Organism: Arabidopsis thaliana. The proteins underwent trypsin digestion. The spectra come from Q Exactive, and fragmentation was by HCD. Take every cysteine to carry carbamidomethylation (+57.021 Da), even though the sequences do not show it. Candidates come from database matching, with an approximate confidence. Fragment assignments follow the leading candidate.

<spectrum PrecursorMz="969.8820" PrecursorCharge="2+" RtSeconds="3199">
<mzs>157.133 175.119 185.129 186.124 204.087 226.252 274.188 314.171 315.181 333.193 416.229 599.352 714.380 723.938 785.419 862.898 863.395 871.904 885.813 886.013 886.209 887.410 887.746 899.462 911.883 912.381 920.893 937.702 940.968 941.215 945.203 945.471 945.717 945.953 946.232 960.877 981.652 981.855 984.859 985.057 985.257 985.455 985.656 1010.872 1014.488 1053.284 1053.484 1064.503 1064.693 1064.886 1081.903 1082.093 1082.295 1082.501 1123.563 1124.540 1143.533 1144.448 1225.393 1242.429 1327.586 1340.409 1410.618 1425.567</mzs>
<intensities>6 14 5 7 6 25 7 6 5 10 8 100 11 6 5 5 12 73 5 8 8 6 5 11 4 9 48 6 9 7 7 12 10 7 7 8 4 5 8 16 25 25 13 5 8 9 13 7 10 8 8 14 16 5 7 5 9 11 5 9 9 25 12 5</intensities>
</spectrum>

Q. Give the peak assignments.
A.
| m/z | ion |
|---|---|
| 175.119 | y1 |
| 186.124 | b2 |
| 274.188 | y2 |
| 315.181 | b3-H2O |
| 333.193 | b3 |
| 416.229 | b4-H3PO4 |
| 599.352 | y5 |
| 714.380 | y6 |
| 785.419 | y7 |
| 899.462 | y8 |
| 920.893 | precursor-H3PO4++ |
| 960.877 | precursor-H2O++ |
| 1014.488 | y9 |
| 1143.533 | y10 |
| 1225.393 | b10 |
| 1242.429 | b11-H3PO4 |
| 1327.586 | y12-H3PO4 |
| 1340.409 | b11 |
| 1425.567 | y12 |

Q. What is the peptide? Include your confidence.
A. GKFT(+79.97)S(+79.97)DEDNADPEVVR 0.99